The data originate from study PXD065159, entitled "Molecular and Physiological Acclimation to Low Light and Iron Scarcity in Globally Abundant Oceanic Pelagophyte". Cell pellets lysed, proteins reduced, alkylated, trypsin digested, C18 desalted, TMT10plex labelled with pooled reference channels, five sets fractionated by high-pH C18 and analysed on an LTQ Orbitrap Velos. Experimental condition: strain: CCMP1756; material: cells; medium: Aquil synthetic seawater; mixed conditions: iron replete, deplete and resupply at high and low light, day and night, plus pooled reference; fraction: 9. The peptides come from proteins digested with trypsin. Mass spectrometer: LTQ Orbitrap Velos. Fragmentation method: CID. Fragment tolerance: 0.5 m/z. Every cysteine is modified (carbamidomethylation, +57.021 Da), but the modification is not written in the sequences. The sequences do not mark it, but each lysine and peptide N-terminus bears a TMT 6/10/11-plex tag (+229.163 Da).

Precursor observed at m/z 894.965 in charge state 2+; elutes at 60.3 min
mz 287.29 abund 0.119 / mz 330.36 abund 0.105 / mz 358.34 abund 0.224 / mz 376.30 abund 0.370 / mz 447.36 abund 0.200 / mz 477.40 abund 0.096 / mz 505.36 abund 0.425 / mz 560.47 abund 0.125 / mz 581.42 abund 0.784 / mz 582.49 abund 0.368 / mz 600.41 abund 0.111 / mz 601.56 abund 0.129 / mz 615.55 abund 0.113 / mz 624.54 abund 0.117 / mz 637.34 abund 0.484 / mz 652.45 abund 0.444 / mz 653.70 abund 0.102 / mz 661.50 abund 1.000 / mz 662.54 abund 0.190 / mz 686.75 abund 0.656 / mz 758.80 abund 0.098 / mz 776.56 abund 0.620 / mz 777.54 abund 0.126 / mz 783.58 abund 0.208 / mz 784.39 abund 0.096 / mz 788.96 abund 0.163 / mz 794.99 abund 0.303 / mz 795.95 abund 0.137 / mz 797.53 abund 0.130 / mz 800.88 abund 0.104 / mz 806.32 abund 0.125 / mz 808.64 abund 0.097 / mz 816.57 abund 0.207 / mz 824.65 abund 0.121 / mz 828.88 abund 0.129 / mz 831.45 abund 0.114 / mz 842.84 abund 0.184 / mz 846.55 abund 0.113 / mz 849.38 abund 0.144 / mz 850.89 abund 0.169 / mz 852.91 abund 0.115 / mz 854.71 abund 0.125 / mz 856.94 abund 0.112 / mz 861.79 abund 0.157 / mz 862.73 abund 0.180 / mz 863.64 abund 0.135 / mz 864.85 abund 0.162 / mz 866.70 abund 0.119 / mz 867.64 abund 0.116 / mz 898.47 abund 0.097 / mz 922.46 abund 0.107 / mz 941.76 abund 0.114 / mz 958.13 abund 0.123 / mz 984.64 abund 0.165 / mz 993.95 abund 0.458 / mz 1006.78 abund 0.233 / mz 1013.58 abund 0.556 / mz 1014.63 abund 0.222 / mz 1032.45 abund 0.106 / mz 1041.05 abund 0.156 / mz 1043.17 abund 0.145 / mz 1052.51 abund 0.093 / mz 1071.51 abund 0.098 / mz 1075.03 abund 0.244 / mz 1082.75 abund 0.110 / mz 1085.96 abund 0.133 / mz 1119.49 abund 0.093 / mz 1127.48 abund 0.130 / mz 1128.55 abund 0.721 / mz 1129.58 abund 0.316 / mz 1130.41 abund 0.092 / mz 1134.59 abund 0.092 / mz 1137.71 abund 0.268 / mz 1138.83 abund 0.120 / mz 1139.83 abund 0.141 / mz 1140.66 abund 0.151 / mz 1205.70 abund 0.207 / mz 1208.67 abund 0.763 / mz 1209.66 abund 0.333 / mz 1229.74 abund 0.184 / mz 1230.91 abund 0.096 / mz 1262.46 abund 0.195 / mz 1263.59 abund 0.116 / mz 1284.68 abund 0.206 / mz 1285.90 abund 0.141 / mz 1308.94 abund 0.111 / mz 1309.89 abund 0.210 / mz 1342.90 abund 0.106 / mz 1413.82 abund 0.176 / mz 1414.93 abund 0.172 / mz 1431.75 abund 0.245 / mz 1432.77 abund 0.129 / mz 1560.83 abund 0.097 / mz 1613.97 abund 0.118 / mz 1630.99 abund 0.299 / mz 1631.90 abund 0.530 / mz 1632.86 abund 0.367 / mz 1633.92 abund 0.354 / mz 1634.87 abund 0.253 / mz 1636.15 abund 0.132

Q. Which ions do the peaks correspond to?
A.
287.29	b1
330.36	a2
358.34	b2
376.30	y1
447.36	y2
477.40	a3
505.36	b3
560.47	y3
652.45	b4
661.50	y4
662.54	y4 isotope
776.56	y5
777.54	y5 isotope
783.58	b5
784.39	b5 isotope
898.47	b6
1013.58	b7
1014.63	b7 isotope
1128.55	b8
1129.58	b8 isotope
1137.71	y8
1138.83	y8 isotope
1229.74	b9
1230.91	b9 isotope
1284.68	y9
1413.82	b11
1414.93	b11 isotope
1431.75	y10
1432.77	y10 isotope

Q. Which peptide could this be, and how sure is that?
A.
- GAFFMDDDTLAK 99%

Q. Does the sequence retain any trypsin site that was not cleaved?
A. No, none.

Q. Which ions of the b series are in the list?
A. b1, b2, b3, b4, b5, b6, b7, b8, b9 and b11.

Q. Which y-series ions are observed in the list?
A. y1, y2, y3, y4, y5, y8, y9 and y10.

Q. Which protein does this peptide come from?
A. Micro-fibrillar-associated protein 1 C-terminal domain-containing protein (PECAL_5P28830, A0A8J2X6N8), residues 416 to 427.